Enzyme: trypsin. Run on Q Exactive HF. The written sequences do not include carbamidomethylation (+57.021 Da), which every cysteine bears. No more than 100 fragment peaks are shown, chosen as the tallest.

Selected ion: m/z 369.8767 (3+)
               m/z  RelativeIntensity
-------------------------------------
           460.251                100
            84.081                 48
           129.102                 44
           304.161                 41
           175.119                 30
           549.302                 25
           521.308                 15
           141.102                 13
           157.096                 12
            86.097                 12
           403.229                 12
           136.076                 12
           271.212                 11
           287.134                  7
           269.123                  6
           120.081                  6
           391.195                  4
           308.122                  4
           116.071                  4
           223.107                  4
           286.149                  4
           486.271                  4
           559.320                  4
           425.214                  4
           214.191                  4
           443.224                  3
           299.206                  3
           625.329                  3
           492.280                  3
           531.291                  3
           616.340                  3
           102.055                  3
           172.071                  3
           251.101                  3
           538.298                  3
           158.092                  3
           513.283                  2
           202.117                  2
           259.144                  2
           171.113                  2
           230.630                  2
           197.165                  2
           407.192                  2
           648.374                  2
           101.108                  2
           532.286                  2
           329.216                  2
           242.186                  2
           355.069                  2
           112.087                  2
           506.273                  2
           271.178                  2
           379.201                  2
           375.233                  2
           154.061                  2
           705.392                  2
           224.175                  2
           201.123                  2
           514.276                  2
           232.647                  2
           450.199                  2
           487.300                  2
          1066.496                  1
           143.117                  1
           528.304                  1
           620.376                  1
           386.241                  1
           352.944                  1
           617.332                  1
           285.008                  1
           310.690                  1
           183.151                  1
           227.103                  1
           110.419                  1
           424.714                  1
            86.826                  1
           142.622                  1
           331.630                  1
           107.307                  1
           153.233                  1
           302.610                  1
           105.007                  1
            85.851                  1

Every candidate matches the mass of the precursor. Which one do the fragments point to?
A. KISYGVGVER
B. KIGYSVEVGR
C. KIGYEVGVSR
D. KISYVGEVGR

KISYGVGVER, labeled A.

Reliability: confident
Fragment matches:
y1	175.119
y2	304.161
y3	403.229
y3^2	202.117
y4	460.251
y4^2	230.630
y5	559.320
y6	616.340
b2	242.186
b3	329.216
b4	492.280
b5	549.302
b6	648.374
b7	705.392
y1-NH3	158.092
y2-H2O	286.149
y2-NH3	287.134
y4-NH3	443.224
y8-H2O^2	424.714
b2-H2O	224.175
b5-H2O	531.291
a1	101.108
a2	214.191
a5	521.308
a6	620.376
internal GV-CO	129.102
internal GV	157.096
internal IS	201.123
internal SY-CO	223.107
internal SY	251.101
internal SYG	308.122
internal SYGV	407.192
K-NH3 immonium	84.081
L/I immonium	86.097
E immonium	102.055
R-NH3 immonium	112.087
Y immonium	136.076